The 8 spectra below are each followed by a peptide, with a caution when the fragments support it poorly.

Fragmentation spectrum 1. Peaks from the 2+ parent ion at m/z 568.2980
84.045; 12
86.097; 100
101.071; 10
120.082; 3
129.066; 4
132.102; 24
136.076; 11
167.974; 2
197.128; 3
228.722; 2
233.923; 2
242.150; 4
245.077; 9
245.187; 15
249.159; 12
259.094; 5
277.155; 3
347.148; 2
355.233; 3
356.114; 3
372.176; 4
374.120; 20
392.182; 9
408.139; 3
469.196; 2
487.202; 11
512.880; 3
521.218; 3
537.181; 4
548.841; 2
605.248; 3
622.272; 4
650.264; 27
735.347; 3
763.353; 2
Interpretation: LYDEEIQIL (99%)
Ion assignments: immonium E-H2O 84.045; immonium L/I 86.097; immonium Q 101.071; y1 132.102; immonium Y 136.076; int. IQ 242.150; int. DE 245.077; y2 245.187; a2 249.159; int. EE 259.094; b2 277.155; y3-H2O 355.233; int. EEI 372.176; int. DEE 374.120; b3 392.182; int. YDE 408.139; int. DEEI 487.202; b4 521.218; int. YDEE 537.181; a5 622.272; b5 650.264; b6 763.353

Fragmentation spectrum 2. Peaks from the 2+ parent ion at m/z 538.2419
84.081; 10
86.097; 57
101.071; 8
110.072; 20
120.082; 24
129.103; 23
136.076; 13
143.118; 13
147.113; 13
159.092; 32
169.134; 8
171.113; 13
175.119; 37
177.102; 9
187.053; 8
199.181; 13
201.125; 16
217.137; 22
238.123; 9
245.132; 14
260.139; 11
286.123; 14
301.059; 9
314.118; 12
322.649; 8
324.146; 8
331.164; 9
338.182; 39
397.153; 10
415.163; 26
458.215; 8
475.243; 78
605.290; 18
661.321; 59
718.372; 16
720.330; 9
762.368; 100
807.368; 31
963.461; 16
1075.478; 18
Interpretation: C(+39.99)AVTWHYR (70%)
Ion assignments: immonium H 110.072; immonium Y 136.076; int. AV-CO 143.118; immonium W 159.092; int. AV 171.113; y1 175.119; a2 187.053; int. VT 201.125; a3 286.123; b3 314.118; y4-NH3++ 322.649; int. WH 324.146; y4++ 331.164; y2 338.182; b4-H2O 397.153; b4 415.163; y3-NH3 458.215; y3 475.243; y4 661.321; y5 762.368; p 1075.478

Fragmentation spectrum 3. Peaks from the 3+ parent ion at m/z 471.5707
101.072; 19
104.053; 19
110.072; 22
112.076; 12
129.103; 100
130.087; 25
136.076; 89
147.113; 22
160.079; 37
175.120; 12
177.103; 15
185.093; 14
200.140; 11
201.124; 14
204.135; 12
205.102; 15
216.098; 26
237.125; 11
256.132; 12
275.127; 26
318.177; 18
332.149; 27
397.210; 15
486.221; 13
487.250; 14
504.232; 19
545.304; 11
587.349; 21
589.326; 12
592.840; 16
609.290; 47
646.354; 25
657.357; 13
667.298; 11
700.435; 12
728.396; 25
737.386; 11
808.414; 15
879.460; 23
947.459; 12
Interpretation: MTTAQAAKPDYSK via the M+1 peak (99%)
Ion assignments: immonium Q 101.072; immonium M 104.053; y1-H2O 129.103; y1-NH3 130.087; immonium Y 136.076; y1 147.113; a2 205.102; y3 397.210; y5 609.290; y6 737.386; y7 808.414; y8 879.460

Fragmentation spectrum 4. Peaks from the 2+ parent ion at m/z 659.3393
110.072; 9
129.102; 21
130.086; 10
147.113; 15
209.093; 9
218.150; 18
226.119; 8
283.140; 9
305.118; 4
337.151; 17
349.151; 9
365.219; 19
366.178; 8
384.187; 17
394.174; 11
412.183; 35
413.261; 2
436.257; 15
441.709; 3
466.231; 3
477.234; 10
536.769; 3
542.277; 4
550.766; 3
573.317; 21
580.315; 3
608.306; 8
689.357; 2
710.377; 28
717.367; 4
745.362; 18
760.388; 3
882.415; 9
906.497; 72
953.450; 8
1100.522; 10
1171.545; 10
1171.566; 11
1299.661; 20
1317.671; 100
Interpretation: KN(-17.03)GEPVHHAFAK (75%)
Ion assignments: immonium H 110.072; y1-H2O 129.102; y1-NH3 130.086; y1 147.113; b2-NH3 209.093; y2 218.150; b2 226.119; b3 283.140; y3 365.219; a4 384.187; b4-H2O 394.174; b4 412.183; y4 436.257; b8++ 441.709; b9++ 477.234; b10++ 550.766; y5 573.317; b6 608.306; int. PVHHAF 689.357; y6 710.377; a7 717.367; b7 745.362; b8 882.415; y8 906.497; b9 953.450; b10 1100.522; b11 1171.566; p 1317.671

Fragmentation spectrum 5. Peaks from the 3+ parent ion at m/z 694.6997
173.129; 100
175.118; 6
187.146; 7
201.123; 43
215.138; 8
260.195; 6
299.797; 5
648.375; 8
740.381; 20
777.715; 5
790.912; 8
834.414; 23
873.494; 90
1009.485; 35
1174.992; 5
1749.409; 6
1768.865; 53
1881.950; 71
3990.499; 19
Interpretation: TVLTSTPATLSDPQIFNVR, carrying a sodium ion in place of a proton (+21.982 Da) at an undetermined site (40%)
Ion assignments: a2 173.129; y1 175.118; b2 201.123; int. LT 215.138; y5 648.375; y13++ 740.381; y14++ 790.912; y15++ 834.414; y7 873.494; y16 1768.865; y17 1881.950

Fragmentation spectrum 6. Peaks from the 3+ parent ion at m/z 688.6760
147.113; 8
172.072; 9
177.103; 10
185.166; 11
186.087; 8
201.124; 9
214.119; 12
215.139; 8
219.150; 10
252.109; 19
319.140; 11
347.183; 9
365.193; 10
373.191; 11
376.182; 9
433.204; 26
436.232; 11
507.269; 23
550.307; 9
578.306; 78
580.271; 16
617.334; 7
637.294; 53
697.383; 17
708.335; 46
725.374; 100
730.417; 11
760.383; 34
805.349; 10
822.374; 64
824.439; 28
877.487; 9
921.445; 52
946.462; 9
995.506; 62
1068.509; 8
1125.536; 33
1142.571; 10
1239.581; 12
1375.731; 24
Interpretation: HNLAAAFVNGFVNAGFGNDK via the M+1 peak (99%)
Ion assignments: y1 147.113; int. NG 172.072; int. NA 186.087; int. VN 214.119; b2 252.109; int. NGF 319.140; b3-H2O 347.183; b3 365.193; y3 376.182; y4 433.204; b4 436.232; b5 507.269; a6 550.307; b6 578.306; y5 580.271; y6 637.294; a7 697.383; y7 708.335; b7 725.374; y8-NH3 805.349; y8 822.374; b8 824.439; y9 921.445; b10 995.506; y10 1068.509; y11 1125.536; b11 1142.571; y12 1239.581

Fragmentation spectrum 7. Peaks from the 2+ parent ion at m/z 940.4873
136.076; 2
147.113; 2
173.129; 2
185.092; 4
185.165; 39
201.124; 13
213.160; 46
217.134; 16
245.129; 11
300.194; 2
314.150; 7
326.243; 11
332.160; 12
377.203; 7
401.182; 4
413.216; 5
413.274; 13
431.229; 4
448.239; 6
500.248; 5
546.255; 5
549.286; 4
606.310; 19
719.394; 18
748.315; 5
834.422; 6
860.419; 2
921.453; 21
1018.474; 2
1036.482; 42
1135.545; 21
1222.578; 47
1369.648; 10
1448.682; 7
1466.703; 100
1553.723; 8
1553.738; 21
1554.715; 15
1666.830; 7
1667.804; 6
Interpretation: VIISPFSVDSDIGTATEK via the M+1 peak (99%)
Ion assignments: y1 147.113; int. IS-CO 173.129; int. SP 185.092; a2 185.165; int. IS 201.124; b2 213.160; int. PF-CO 217.134; int. PF 245.129; int. SPF-H2O 314.150; b3 326.243; int. SPF 332.160; y3 377.203; b4 413.274; int. PFSV 431.229; y4 448.239; int. PFSVD 546.255; y5 549.286; y6 606.310; y7 719.394; y8 834.422; y9 921.453; y10-H2O 1018.474; y10 1036.482; y11 1135.545; y12 1222.578; y13 1369.648; y14-H2O 1448.682; y14 1466.703; y15 1553.738; y16 1666.830

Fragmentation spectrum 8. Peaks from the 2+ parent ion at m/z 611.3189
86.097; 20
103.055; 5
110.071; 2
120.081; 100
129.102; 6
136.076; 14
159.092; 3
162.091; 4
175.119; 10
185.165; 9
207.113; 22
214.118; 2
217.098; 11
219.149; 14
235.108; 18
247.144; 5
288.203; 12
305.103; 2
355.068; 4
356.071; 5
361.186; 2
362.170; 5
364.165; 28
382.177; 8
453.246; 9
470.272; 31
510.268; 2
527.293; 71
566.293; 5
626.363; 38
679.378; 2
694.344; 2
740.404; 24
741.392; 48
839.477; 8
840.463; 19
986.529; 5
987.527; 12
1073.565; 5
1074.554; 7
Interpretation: FSFVN(+0.98)VGPPTR (98%)
Ion assignments: immonium F 120.081; y1 175.119; a2 207.113; b2-H2O 217.098; int. FV-CO 219.149; b2 235.108; int. FV 247.144; int. FVN(+0.98) 362.170; b3-H2O 364.165; b3 382.177; y4-NH3 453.246; y4 470.272; y5-NH3 510.268; y5 527.293; y6 626.363; y7 741.392; y8 840.463; y9 987.527; y10 1074.554

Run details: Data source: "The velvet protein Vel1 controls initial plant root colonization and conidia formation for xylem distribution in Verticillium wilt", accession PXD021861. Species: Verticillium dahliae JR2. Cleaved with trypsin. The instrument used was Q Exactive HF. Charge deconvolution was applied to those fragments whose charge was readable.